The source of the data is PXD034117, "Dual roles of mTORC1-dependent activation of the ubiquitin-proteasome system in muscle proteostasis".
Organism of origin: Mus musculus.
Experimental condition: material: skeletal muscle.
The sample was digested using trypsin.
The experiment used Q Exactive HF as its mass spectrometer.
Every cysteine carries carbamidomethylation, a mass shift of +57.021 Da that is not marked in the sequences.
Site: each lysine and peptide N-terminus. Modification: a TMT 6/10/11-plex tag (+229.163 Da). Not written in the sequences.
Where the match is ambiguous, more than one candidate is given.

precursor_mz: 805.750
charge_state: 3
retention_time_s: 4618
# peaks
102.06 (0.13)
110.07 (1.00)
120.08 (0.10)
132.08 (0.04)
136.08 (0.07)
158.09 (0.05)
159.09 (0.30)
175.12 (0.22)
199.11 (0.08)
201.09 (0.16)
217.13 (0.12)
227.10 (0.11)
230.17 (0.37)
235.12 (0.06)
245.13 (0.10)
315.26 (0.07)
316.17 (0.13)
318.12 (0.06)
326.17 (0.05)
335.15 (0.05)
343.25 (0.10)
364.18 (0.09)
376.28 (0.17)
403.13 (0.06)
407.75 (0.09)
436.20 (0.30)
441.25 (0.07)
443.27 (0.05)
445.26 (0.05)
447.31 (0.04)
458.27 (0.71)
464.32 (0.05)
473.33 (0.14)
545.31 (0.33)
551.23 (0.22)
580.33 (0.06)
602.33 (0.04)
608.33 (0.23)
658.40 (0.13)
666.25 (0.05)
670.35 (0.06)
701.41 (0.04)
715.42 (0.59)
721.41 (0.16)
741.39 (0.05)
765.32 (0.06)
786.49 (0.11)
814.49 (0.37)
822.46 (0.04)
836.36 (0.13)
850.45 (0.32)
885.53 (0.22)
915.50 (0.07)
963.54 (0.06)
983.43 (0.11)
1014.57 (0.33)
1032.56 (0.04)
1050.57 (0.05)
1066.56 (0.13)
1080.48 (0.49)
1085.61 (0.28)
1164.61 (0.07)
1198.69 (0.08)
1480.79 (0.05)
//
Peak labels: 175.12 is y1, 335.15 is y2, 436.20 is y3, 551.23 is y4, 666.25 is y5, 765.32 is y6, 836.36 is y7, 983.43 is y8, 1080.48 is y9, 343.25 is b1, 545.31 is b3, 658.40 is b4, 715.42 is b5, 814.49 is b6, 885.53 is b7, 1014.57 is b8, 1085.61 is b9, 1198.69 is b10, 158.09 is y1-NH3, 318.12 is y2-NH3, 315.26 is a1, 786.49 is a6, 201.09 is int AE, 217.13 is int PF-CO, 235.12 is int HP, 245.13 is int PF, 316.17 is int PFA, 102.06 is imm E, 110.07 is imm H, 120.08 is imm F, 230.17 is whole tag
Best match: ISDLGVAEALHPFAVDDTCR [99%]
Chemical formula: C102[13C]4H168N27[15N]O34S | Theoretical neutral mass: 2414.2103 Da | Matched intensity: 64% | Bonds covered: 18 of 19 | Measured neutral mass: 2414.228 Da | Residues the ladder does not order: S2-D3